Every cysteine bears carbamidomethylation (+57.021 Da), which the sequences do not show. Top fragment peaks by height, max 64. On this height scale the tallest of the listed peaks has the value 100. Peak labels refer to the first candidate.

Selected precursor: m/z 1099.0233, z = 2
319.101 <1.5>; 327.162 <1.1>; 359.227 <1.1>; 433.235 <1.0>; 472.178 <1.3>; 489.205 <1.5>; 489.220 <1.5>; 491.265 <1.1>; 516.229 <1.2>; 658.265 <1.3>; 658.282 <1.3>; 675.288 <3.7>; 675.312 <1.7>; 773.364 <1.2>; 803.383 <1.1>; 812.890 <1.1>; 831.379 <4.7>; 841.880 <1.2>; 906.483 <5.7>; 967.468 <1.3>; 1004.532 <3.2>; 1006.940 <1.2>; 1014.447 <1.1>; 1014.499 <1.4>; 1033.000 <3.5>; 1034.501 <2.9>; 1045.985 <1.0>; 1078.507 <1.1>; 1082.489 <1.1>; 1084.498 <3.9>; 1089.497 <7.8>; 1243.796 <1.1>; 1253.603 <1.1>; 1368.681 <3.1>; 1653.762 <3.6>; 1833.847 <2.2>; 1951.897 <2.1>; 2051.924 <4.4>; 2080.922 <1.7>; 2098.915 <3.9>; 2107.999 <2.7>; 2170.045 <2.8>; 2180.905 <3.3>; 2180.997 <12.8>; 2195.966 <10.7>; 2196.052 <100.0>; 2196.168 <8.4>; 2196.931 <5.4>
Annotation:
359.23  y3 +LIN
906.48  y9
675.29  b6
831.38  b8 +GV
1951.90  b19
1033.00  b20 2+ +I
472.18  b5-NH3
658.27  b6-NH3
967.47  b19-H2O 2+
803.38  a8
Candidate: GNM[Oxidation]VAWGVTEMVPHGGAQLIN - strong, 90%
Formula: C95H149N27O29S2 | Cleavages seen: 6 of 20 | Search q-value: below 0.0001

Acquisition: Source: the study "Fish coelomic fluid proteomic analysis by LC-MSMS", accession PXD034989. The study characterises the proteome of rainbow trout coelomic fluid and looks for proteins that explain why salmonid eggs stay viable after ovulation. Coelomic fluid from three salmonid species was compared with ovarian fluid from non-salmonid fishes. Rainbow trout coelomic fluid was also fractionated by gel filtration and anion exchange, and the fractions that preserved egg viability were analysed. Cleavage enzyme: trypsin. The instrument was timsTOF Pro.